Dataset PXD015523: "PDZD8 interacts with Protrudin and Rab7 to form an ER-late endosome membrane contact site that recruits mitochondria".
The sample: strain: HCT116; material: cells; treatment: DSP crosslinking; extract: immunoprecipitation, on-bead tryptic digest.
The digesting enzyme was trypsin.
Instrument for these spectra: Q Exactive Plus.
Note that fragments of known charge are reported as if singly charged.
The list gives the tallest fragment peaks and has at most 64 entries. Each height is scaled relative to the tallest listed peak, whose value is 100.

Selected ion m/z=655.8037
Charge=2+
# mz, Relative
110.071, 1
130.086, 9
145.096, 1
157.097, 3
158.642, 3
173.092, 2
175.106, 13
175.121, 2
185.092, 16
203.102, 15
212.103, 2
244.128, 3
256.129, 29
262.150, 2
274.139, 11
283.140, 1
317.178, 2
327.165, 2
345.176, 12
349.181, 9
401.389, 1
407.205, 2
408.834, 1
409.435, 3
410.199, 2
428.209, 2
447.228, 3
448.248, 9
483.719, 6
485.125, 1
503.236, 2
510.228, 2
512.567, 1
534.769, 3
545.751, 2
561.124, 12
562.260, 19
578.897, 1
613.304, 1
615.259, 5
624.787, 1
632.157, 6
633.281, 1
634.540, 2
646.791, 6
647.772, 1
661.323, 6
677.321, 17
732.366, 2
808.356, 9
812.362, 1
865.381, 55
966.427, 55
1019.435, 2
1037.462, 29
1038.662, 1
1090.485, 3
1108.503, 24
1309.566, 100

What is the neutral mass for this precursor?
Evaluating 2 × (m/z − 1.00728) gives 1309.593 Da.

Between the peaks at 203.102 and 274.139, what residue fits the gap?
Between the peaks lies a gap of 71.037, matching alanine (A), for which the residue mass is 71.037.

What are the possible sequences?
TTAATGMNDVSSR - secure, 99%

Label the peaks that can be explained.
int TA-CO: 145.096
int TA: 173.092
a2: 175.106
y1: 175.121
b2-H2O: 185.092
b2: 203.102
int TAA: 244.128
b3-H2O: 256.129
y2: 262.150
b3: 274.139
a4: 317.178
b4-H2O: 327.165
b4: 345.176
y3: 349.181
b5-H2O: 428.209
y4: 448.248
y9^2: 483.719
y10-H2O^2: 510.228
y11-H2O^2: 545.751
precursor-H2O^2: 646.791
y6: 677.321
y7: 808.356
y8: 865.381
y9: 966.427
y10: 1037.462
y11-H2O: 1090.485
y11: 1108.503